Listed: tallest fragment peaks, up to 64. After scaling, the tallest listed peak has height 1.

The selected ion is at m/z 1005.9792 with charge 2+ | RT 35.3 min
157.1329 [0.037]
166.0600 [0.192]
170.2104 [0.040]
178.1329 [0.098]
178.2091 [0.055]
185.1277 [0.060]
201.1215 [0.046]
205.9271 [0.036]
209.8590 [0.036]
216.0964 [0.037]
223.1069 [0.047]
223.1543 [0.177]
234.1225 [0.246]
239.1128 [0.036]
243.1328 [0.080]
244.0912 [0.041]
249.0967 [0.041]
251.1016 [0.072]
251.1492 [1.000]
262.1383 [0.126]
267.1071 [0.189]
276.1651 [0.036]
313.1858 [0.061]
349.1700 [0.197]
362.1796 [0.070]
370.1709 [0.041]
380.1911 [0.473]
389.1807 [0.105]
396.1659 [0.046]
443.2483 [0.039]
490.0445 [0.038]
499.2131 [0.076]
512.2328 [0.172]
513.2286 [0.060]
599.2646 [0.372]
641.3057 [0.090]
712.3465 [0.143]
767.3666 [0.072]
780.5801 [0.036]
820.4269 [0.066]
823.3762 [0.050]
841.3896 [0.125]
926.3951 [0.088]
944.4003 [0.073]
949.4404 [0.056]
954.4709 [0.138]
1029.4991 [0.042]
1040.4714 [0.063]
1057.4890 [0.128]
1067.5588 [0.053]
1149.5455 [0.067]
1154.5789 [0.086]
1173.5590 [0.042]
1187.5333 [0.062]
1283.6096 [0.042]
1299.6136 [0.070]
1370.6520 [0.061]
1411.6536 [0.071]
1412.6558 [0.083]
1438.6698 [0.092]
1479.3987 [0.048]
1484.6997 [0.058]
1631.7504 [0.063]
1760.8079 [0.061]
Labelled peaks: 262.1383 -> y2 +DK, 349.1700 -> y3 +S, 512.2328 -> y4 +Y, 599.2646 -> y5 +S, 712.3465 -> y6 +I, 841.3896 -> y7 +E, 954.4709 -> y8 +L, 1067.5588 -> y9 +I, 1154.5789 -> y10 +S, 1370.6520 -> y12 +SE, 1484.6997 -> y13 +N, 1760.8079 -> y15 +EF, 949.4404 -> y16++ +H, 251.1492 -> b2 +LH, 380.1911 -> b3 +E, 641.3057 -> b5 +FN, 944.4003 -> b8 +SES, 1057.4890 -> b9 +I, 1299.6136 -> b11 +LE, 823.3762 -> y7-H2O, 362.1796 -> b3-H2O, 926.3951 -> b8-H2O, 1040.4714 -> b9-NH3, 223.1543 -> a2, 1029.4991 -> a9, 201.1215 -> SI internal, 223.1069 -> SY-CO internal, 239.1128 -> HE-CO internal, 243.1328 -> LE internal, 249.0967 -> HE-H2O internal, 251.1016 -> SY internal, 267.1071 -> HE internal, 443.2483 -> ESIL internal
Hits:
#1 LHEFNSESILEISYSDK 99%
Theoretical neutral mass: 2009.9582 Da
Error: -7.1 ppm
Intensity explained: 68%
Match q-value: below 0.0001
Protein match: RagB/SusD domain protein (Fjoh_1561, A5FJL9)
Location: 268-284
Organism: Flavobacterium johnsoniae
Measured neutral mass: 2009.944 Da

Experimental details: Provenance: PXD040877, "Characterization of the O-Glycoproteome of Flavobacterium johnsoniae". The sample material stems from Flavobacterium johnsoniae UW101. Sample conditions: strain: UW101; material: soluble fraction; extract: SDS-PAGE gel bands, trypsin digest. Proteins were proteolysed with trypsin. The instrument was Orbitrap Fusion Lumos.